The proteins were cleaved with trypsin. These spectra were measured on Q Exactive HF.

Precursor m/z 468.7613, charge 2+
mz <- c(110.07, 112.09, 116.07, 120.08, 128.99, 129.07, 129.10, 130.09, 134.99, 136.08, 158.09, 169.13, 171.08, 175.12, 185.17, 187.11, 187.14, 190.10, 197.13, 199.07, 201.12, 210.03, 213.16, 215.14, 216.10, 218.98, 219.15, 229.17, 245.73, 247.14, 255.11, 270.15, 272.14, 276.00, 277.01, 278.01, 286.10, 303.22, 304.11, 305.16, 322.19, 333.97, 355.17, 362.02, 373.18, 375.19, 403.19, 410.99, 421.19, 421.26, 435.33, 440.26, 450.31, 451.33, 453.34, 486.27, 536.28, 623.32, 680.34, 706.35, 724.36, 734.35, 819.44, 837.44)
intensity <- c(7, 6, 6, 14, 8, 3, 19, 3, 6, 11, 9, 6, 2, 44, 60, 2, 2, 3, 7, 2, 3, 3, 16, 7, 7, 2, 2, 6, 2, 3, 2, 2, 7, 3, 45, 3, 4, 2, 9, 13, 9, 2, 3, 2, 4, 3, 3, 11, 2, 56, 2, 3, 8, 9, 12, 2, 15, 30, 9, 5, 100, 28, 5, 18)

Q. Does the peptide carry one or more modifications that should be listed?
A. No, nothing to report.

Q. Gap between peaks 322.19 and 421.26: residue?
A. They sit 99.07 apart, and that matches valine (V) (residue mass 99.07).

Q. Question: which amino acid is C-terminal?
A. Residue: arginine (R).

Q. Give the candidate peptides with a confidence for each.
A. VLTSDVFR (0.99)

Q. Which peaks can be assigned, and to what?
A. 724.36 y6; 185.17 a2; 421.26 y3; 175.12 y1; 623.32 y5; 837.44 y7; 213.16 b2; 536.28 y4; 120.08 F immonium; 305.16 y2-NH3; 322.19 y2; 158.09 y1-NH3; 304.11 internal TSD; 197.13 internal LT-H2O; 215.14 internal LT; 112.09 R-NH3 immonium; 819.44 y7-H2O; 706.35 y6-H2O; 286.10 internal TSD-H2O; 247.14 internal VF; 219.15 internal VF-CO; 187.14 internal LT-CO